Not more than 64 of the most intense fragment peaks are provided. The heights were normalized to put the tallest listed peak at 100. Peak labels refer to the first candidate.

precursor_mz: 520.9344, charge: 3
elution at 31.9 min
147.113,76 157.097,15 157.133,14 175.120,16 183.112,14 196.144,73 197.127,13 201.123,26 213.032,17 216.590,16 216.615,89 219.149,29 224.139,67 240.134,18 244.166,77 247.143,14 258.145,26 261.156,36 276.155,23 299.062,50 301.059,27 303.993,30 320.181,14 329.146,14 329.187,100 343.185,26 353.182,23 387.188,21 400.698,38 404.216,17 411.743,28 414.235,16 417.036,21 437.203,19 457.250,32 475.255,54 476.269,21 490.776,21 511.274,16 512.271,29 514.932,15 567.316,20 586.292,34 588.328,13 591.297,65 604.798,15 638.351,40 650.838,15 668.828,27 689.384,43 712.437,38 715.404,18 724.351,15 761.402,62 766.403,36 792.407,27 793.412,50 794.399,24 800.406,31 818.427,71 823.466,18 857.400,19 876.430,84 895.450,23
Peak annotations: y1 +K at 147.113, y4 +EVT at 476.269, y5 +D at 591.297, y7 +GI at 761.402, y8 +D at 876.430, b4 at 457.250, b5 +E at 586.292, b6++ +V at 343.185, b7++ +D at 400.698, b8 +G at 857.400, precursor-H2O+++ at 514.932
Candidate: RKGDEVDGIDEVTK
Estimated probability: 99%
PTMs: none
Elemental formula: C64H109N19O26
Calculated mass: 1559.7791 Da
Precursor mass error: +1.4 ppm
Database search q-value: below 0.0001
Protein match: Poly [ADP-ribose] polymerase 1 (PARP1, P18493)
Position in protein: 211-224
Taxon: Bos taurus
Observed mass: 1559.781 Da

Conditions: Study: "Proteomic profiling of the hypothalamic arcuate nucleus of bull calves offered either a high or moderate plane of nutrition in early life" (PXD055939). Sample: Bos taurus. The study asks how a high versus moderate plane of nutrition from 2 to 12 weeks of age affects the proteome of the hypothalamic arcuate nucleus in dairy bull calves, in the context of earlier reproductive development. Arcuate nucleus tissue was collected at 12 weeks of age from calves in both diet groups and analysed by label-free proteomics, alongside miRNA and mRNA sequencing. Sample conditions: material: hypothalamic arcuate nucleus. The digestion used trypsin. Setup: Q Exactive HF, HCD.